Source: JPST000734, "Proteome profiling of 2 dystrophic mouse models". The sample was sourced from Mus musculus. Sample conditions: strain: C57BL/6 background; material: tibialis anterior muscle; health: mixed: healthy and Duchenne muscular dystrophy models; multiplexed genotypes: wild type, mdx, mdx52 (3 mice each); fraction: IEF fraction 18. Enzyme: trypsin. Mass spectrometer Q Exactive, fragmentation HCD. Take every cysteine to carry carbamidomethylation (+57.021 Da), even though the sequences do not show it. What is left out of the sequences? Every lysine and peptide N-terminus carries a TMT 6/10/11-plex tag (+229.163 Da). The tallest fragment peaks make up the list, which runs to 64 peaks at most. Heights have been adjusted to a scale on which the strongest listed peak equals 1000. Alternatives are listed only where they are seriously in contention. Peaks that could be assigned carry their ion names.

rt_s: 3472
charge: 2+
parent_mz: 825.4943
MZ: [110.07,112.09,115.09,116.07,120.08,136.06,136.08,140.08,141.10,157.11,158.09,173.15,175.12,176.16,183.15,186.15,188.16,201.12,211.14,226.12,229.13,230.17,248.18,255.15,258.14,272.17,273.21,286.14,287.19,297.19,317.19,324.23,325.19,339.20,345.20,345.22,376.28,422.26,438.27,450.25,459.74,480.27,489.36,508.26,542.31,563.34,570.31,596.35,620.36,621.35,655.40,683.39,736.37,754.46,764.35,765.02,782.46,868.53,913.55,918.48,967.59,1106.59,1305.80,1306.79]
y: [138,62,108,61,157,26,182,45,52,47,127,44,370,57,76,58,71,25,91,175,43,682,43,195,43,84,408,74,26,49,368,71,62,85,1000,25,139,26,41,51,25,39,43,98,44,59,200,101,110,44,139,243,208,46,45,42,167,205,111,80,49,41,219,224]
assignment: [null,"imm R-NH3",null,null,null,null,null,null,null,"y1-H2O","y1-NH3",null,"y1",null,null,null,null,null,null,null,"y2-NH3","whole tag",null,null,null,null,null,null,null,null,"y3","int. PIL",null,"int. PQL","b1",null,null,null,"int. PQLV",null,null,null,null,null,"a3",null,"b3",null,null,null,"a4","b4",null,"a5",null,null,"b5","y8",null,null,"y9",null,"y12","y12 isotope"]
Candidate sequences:
* DPQLVPILIDAAR [99%]
Modified residues: only the fixed ones | Chemical formula: C72[13C]4H129N18[15N]O21 | Monoisotopic mass: 1648.9715 Da | Error: +1.5 ppm | Bond coverage: 6 of 12 | Neutral mass: 1648.974 Da | Residues the ladder does not order: P2-Q3, P6-D10